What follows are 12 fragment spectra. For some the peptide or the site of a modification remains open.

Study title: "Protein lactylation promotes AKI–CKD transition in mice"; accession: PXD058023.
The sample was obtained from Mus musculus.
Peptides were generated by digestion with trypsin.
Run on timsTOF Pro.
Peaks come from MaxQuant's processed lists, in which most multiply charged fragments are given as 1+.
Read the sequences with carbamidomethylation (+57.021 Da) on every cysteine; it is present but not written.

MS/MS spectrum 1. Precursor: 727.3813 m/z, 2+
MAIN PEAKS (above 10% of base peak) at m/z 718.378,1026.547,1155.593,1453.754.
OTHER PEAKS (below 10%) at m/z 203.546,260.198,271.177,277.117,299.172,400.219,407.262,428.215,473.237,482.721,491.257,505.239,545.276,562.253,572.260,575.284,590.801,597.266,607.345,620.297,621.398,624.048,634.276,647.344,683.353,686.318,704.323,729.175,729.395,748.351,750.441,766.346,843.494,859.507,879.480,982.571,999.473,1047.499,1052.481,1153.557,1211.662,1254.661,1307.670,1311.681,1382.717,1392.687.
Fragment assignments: y2 = 260.20, y3 = 407.26, y4 = 621.40, y5 = 750.44, y6 = 879.48, y7 = 1026.55, y8 = 1155.59, y9 = 1254.66, y10 = 1311.68, y11 = 1382.72, b4 = 299.17, b5 = 428.22, b6 = 575.28, b7 = 704.32, b9 = 1047.50, b11 = 1307.67, y10-H2O^2 = 647.34, y11-NH3^2 = 683.35, b7-H2O = 686.32, a4 = 271.18, a5 = 400.22, prec-H2O^2 = 718.38, prec = 1453.75, internal EF = 277.12, internal FEEK(hib) = 620.30
Assignment: AAGVEFEEK(hib)FLK
Reliability: highly likely, 90%
Monoisotopic mass: 1452.7500 Da; Bonds covered: 11 of 11; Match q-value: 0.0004; Protein: Glutathione S-transferase A3 (Gsta3, P30115); Taxon: Mus musculus

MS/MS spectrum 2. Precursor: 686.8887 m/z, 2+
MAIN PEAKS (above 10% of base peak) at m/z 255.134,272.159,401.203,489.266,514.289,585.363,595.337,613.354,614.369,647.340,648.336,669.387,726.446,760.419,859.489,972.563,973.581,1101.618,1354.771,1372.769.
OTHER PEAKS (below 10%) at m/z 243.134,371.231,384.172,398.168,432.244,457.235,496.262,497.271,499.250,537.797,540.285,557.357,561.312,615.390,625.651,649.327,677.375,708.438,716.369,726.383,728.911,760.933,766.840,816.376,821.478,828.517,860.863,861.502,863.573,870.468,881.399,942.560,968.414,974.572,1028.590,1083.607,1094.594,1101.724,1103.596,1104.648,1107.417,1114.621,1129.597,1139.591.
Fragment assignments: y4 = 432.24, y5 = 489.27, y7 = 647.34, y8 = 760.42, y9 = 859.49, y10 = 972.56, y11 = 1101.62, b2 = 272.16, b3 = 401.20, b4 = 514.29, b5 = 613.35, b6 = 726.45, b11 = 1129.60, y11-H2O = 1083.61, b2-NH3 = 255.13, b3-NH3 = 384.17, b5-H2O = 595.34, b6-H2O = 708.44, a5 = 585.36, prec = 1372.77, internal EI = 243.13, internal VLSA = 371.23
Assignment: GK(hib)EIVLSAGSTPK
Reliability: highly likely, 90%
Monoisotopic mass: 1371.7609 Da; Bonds covered: 8 of 12; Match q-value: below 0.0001; Protein: Cytoplasmic dynein 1 heavy chain 1 (Dync1h1, Q9JHU4); Taxon: Mus musculus

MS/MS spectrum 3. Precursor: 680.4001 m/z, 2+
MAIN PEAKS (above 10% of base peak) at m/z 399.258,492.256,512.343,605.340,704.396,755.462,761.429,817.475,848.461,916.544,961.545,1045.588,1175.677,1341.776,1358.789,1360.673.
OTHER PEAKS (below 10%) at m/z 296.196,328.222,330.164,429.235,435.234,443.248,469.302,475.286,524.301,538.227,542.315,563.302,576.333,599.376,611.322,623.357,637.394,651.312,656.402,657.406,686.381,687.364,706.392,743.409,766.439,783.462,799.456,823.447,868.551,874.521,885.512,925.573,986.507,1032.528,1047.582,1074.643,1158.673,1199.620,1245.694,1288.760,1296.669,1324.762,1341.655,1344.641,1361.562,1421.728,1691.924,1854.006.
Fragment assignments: y3 = 435.23, y4 = 492.26, y5 = 605.34, y7 = 761.43, y8 = 848.46, y9 = 961.55, y10 = 1175.68, y11 = 1288.76, b3 = 399.26, b4 = 512.34, b5 = 599.38, b6 = 656.40, b7 = 755.46, b8 = 868.55, b9 = 925.57, internal LK(hib) = 328.22
Assignment: ALK(hib)ISGVIGPYR
Reliability: highly likely, 90%
Monoisotopic mass: 1358.7922 Da; Bonds covered: 9 of 11; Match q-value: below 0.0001; Protein: Laminin subunit beta-1 (Lamb1, P02469); Taxon: Mus musculus

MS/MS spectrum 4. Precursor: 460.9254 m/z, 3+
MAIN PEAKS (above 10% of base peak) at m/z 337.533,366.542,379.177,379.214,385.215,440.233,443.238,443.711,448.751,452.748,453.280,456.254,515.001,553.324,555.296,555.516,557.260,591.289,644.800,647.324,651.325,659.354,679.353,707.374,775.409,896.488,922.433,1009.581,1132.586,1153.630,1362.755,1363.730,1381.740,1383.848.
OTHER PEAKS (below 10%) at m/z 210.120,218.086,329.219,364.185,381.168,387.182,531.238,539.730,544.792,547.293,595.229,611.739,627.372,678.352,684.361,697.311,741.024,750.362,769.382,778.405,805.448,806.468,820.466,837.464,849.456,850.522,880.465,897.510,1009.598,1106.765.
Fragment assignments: y4 = 553.32, y6 = 896.49, y6^2 = 448.75, y7 = 1009.58, y9 = 1153.63, y9^3 = 385.22, b9^2 = 547.29, y6-NH3^2 = 440.23, b2-H2O = 210.12
Assignment: QVGSLK(hib)EQHLR
Reliability: highly likely, 90%
Monoisotopic mass: 1379.7521 Da; Bonds covered: 5 of 10; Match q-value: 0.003; Protein: Sarcolemmal membrane-associated protein (Slmap, Q3URD3); Taxon: Mus musculus

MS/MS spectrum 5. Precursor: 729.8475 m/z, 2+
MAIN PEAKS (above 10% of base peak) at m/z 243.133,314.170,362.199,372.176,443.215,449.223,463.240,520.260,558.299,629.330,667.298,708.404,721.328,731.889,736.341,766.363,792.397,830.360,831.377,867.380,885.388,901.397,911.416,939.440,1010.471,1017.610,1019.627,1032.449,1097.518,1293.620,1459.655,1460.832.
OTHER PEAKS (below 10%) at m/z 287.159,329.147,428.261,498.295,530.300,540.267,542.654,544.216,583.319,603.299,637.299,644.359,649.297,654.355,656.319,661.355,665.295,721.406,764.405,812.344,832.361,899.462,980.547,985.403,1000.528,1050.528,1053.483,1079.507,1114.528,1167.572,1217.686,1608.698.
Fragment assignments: y2 = 362.20, y3 = 449.22, y4 = 520.26, y5 = 667.30, y6 = 830.36, y7 = 901.40, y8 = 1032.45, b3 = 314.17, b5 = 558.30, b6 = 629.33, b7 = 792.40, b8 = 939.44, b9 = 1010.47, b10 = 1097.52, b11^2 = 656.32, y5-CH4SO = 603.30, y5-H2O = 649.30, y6-CH4SO = 766.36, y6-H2O = 812.34, b10-H2O = 1079.51, b11-H2O = 1293.62, a5 = 530.30, a7 = 764.41, prec-NH3^2 = 721.33
Assignment: VVDLMAYM(ox)ASK(hib)E
Reliability: highly likely, 90%
Monoisotopic mass: 1457.6782 Da; Bonds covered: 9 of 11; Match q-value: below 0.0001

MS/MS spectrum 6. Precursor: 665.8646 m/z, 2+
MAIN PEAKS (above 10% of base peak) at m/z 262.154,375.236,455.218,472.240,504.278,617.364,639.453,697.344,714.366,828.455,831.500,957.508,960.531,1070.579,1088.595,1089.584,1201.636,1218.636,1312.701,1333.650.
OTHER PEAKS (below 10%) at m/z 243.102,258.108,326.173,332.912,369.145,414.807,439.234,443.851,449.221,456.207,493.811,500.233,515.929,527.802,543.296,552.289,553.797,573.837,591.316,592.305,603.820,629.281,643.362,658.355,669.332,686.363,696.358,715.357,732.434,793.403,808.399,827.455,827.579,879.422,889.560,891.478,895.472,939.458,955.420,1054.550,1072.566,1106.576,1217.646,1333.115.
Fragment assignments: y2 = 262.15, y3 = 375.24, y4 = 504.28, y5 = 617.36, y6 = 831.50, y7 = 960.53, y8 = 1088.60, y9 = 1217.65, b4 = 500.23, b5 = 714.37, b6 = 827.46, y8-H2O = 1070.58, b5-H2O = 696.36, b5-NH3 = 697.34, b7-NH3 = 939.46, a4 = 472.24, internal EQ = 258.11
Assignment: LEQEK(hib)LELSR
Reliability: highly likely, 90%
Monoisotopic mass: 1329.7140 Da; Bonds covered: 8 of 9; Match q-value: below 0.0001; Protein: Serine/threonine-protein kinase MRCK beta (Cdc42bpb, Q7TT50); Taxon: Mus musculus

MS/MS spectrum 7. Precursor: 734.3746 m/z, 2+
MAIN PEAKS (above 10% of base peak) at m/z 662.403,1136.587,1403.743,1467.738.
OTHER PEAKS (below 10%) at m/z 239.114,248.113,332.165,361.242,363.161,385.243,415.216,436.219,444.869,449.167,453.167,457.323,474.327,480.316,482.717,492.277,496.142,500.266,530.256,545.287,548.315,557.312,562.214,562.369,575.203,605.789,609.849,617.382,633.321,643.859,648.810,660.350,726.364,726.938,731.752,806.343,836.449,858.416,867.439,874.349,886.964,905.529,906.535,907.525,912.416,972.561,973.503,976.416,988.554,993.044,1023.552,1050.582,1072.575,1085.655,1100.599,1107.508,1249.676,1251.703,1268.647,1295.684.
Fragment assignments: y2 = 361.24, y3 = 474.33, y5 = 662.40, y7 = 906.54, y9 = 1136.59, y10 = 1249.68, b3 = 332.17, b5 = 562.21, b7 = 806.34, b10 = 1107.51, b9-H2O = 976.42, prec = 1467.74
Assignment: M(ox)ALDDMISTLK(hib)K
Reliability: more likely than not, 80%
Other possibilities: M(ox)ALDDMISTLKK(hib) (less likely, 10%)
The peaks do not settle the modification site.
Protein: T-complex protein 1 subunit gamma (Cct3, P80318); Taxon: Mus musculus

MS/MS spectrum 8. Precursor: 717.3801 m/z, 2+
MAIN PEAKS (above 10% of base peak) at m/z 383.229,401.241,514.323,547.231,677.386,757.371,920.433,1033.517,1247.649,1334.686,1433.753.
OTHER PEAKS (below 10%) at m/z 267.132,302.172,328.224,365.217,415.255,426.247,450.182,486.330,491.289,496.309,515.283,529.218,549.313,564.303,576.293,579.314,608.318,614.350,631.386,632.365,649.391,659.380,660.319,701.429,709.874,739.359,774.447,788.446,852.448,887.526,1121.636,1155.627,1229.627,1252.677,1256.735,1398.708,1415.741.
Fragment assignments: y3 = 450.18, y4 = 547.23, y5 = 660.32, y6 = 757.37, y7 = 920.43, y8 = 1033.52, y9 = 1247.65, y10 = 1334.69, b3 = 401.24, b4 = 514.32, b5 = 677.39, b6 = 774.45, b7 = 887.53, b9 = 1121.64, b10 = 1252.68, b3-H2O = 383.23, b4-H2O = 496.31, b5-H2O = 659.38, a4 = 486.33, a5 = 649.39, prec = 1433.75, internal SK(hib) = 302.17, internal K(hib)I = 328.22, internal SK(hib)I = 415.26, internal K(hib)IY = 491.29, internal PLPHM = 576.29
Assignment: VSK(hib)IYPLPHMY
Reliability: highly likely, 90%
Monoisotopic mass: 1432.7425 Da; Bonds covered: 10 of 10; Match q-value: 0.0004; Protein: Succinate dehydrogenase [ubiquinone] iron-sulfur subunit, mitochondrial (Sdhb, Q9CQA3); Taxon: Mus musculus

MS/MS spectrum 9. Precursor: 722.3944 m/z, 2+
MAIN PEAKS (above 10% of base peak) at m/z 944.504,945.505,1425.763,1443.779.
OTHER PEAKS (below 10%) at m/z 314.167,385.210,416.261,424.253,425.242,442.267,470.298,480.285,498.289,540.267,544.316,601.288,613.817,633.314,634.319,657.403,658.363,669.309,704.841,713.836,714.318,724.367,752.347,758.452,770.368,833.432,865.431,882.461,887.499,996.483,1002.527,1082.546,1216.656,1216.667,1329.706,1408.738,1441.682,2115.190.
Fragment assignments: y4 = 416.26, y5 = 544.32, y6 = 657.40, y7 = 758.45, y8 = 887.50, y9 = 1002.53, y10 = 1216.66, y11^2 = 658.36, b3 = 442.27, b3-H2O = 424.25, b3-NH3 = 425.24, b4-NH3 = 540.27, b5-NH3 = 669.31, b6-NH3 = 770.37, b7-H2O = 882.46, b9-NH3 = 1082.55, prec = 1443.78
Assignment: QVK(hib)DETLQAAVR
Reliability: highly likely, 90%
Monoisotopic mass: 1442.7729 Da; Bonds covered: 8 of 11; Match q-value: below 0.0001; Protein: Calcium-independent phospholipase A2-gamma (Pnpla8, Q8K1N1); Taxon: Mus musculus

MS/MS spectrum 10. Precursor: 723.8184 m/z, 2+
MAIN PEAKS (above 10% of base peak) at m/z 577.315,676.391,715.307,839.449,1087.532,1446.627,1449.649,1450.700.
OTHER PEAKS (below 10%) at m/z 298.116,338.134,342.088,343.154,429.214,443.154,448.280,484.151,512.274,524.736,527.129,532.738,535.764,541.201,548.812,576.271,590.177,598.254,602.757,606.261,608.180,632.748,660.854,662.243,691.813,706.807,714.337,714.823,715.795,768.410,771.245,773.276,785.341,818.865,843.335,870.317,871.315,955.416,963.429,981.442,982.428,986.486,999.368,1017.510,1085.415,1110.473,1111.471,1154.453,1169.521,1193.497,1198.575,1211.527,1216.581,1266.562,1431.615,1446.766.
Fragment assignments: y3 = 448.28, y4 = 577.32, y5 = 676.39, y6 = 839.45, y7 = 986.49, y8 = 1087.53, y9 = 1216.58, b5 = 608.18, b6 = 771.25, b7 = 870.32, b8 = 999.37, y8-NH3^2 = 535.76, y9-H2O = 1198.58, b3-H2O = 342.09, b5-H2O = 590.18, prec-H2O^2 = 714.82, prec-NH3^2 = 715.31, prec = 1446.63
Assignment: DDETM(ox)YVESK(hib)K
Reliability: highly likely, 85%
Monoisotopic mass: 1445.6232 Da; Bonds covered: 7 of 10; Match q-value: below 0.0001; Protein: Actin-related protein 2/3 complex subunit 2 (Arpc2, Q9CVB6); Taxon: Mus musculus

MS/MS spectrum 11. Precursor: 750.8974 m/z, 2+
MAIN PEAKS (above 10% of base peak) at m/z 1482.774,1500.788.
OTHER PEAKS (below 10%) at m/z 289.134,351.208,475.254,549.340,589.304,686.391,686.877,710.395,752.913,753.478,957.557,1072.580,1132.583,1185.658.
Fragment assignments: y3 = 351.21, y5 = 549.34, y6 = 686.39, y8 = 957.56, y9 = 1072.58, y10 = 1185.66, b9-H2O = 1132.58, prec = 1500.79
Assignment: EWLDGK(hib)HVVFGK
Reliability: about even, 40%

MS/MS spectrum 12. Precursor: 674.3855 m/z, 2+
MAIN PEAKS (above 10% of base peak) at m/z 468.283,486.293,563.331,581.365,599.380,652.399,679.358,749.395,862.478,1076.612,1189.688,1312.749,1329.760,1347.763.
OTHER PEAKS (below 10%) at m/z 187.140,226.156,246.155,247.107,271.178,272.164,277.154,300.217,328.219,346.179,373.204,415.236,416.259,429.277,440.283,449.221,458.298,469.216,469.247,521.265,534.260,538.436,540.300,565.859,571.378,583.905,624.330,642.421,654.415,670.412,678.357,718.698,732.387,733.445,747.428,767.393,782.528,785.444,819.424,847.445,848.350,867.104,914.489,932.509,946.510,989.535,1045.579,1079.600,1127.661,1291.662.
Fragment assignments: y2 = 246.16, y4 = 416.26, y5 = 563.33, y6 = 678.36, y7 = 749.40, y8 = 862.48, y9 = 1076.61, y10 = 1189.69, b3 = 272.16, b4 = 486.29, b5 = 599.38, b6 = 670.41, b7 = 785.44, b8 = 932.51, b9 = 989.54, b4-H2O = 468.28, b5-H2O = 581.37, b6-H2O = 652.40, b8-H2O = 914.49, a4 = 458.30, a5 = 571.38, a6 = 642.42, prec = 1347.76
Assignment: GTIK(hib)LADFGLAR
Reliability: highly likely, 90%
Monoisotopic mass: 1346.7558 Da; Bonds covered: 9 of 11; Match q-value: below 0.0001